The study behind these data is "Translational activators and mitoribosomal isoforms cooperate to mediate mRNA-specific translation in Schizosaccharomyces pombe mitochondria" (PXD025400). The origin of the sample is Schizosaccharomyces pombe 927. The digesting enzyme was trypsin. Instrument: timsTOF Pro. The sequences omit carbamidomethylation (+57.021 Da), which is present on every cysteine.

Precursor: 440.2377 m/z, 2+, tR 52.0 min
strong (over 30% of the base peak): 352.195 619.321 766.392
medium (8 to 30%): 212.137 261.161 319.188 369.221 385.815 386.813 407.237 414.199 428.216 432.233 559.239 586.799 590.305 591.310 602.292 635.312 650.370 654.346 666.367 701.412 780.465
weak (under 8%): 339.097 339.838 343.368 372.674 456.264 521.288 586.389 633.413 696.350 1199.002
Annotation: y3+ (369.221) | y4+ (456.264) | y5+ (619.321) | y6+ (766.392) | b2+ (261.161) | y3-NH3+ (352.195) | y5-NH3+ (602.292) | b5-H2O+ (590.305)
Proposed peptide: LFYSPPR (98%)
Molecular formula: C43H62N10O10; Theoretical neutral mass: 878.4650 Da; Precursor mass error: -4.8 ppm; Bonds covered: 4 of 6; Taxon: Schizosaccharomyces pombe; Observed mass: 878.461 Da